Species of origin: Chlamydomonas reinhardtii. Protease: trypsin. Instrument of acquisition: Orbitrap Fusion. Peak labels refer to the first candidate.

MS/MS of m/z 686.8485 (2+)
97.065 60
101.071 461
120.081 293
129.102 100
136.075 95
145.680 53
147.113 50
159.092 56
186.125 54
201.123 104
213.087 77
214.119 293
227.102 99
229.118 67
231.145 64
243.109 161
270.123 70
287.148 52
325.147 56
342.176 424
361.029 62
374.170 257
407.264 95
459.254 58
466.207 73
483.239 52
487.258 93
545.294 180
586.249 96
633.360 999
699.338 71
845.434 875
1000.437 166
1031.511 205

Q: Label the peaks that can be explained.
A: y1 +K (147.113), y3 +FI (407.264), y5 +PE (633.360), y7 +PD (845.434), y8 +W (1031.511), b2 +VN (214.119), b3 +Q (342.176), y1-H2O (129.102), b3-NH3 (325.147), a2 (186.125), PD internal (213.087), PE internal (227.102), NQ internal (243.109), PEF internal (374.170), PDPEF internal (586.249), PDPEFI internal (699.338), immonium Q (101.071), immonium F (120.081), immonium W (159.092)

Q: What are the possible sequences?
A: VNQWPDPEFIK (prob. 0.99)

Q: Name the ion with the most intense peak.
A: Ion: y5. m/z: 633.360. Corresponds to the last 5 residues (PEFIK), charge 1+.

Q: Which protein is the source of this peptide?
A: Uncharacterized protein (CHLRE_13g573250v5, A8HSU1), residues 40 to 50.